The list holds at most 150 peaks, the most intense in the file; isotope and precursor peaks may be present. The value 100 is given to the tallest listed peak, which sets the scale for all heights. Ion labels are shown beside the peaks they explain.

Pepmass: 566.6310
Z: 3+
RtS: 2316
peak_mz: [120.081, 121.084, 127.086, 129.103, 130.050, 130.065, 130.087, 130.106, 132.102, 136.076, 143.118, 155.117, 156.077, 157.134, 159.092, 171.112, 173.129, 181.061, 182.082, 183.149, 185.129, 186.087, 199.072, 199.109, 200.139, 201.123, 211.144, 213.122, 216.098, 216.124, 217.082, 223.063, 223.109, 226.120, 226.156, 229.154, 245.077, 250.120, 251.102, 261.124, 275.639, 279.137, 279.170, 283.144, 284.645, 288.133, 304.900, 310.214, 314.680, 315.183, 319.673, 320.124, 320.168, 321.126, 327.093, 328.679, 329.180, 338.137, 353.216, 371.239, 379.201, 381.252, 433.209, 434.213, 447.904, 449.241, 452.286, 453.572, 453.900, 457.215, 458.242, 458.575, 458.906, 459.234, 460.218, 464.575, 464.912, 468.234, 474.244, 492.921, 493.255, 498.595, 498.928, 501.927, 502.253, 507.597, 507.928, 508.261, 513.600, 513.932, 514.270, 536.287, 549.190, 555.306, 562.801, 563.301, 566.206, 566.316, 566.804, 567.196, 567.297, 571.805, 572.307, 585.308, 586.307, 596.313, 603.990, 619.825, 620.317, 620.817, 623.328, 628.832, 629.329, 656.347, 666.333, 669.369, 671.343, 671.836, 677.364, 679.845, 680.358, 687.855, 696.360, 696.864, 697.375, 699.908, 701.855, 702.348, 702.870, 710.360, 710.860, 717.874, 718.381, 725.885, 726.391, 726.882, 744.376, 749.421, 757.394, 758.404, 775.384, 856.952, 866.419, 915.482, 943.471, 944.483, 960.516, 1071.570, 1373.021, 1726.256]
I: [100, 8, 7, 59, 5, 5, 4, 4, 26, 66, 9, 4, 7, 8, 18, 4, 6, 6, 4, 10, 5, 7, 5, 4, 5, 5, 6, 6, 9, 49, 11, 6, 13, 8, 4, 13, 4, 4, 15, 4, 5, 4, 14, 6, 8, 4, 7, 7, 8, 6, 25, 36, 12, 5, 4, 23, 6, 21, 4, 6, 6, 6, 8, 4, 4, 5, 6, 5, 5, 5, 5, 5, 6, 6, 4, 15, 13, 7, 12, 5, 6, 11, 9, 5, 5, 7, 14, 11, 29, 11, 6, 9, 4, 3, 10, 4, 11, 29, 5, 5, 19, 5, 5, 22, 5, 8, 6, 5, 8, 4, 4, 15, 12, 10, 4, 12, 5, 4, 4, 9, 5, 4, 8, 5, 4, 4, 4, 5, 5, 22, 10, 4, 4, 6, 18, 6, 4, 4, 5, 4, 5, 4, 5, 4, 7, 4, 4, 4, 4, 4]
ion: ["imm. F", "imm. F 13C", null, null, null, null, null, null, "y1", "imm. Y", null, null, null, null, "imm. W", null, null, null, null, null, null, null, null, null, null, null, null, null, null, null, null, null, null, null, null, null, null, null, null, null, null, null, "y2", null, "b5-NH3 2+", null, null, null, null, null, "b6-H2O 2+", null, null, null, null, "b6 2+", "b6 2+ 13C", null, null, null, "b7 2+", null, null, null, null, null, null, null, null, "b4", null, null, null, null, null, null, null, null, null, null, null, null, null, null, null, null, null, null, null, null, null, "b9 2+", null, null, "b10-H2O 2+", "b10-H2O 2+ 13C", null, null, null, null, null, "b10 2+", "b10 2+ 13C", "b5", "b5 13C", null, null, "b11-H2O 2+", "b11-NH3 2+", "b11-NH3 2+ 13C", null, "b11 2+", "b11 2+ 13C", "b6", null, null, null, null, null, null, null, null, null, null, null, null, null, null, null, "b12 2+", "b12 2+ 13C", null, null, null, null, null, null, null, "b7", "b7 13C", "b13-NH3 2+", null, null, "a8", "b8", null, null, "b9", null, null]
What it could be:
- GRENKATWKANYFL (almost certain, 99%)
Chemical formula: C78H116N22O21 | Error: +1.5 ppm | Intensity explained: 34% | Bonds covered: 10 of 13 | Neutral mass: 1696.871 Da | Order not shown by the fragments: G1-N4

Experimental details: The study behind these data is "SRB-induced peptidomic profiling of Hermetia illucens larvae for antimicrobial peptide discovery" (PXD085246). In terms of species, the sample is from Hermetia illucens. The sample: material: whole larvae; time: fifth-instar larvae, 24 h after challenge; treatment: untreated control; extract: 8 M urea lysate, ultrafiltration filtrate (peptides). The experiment did not involve protease digestion of the sample. Spectra from Q Exactive HF-X, fragmentation method HCD.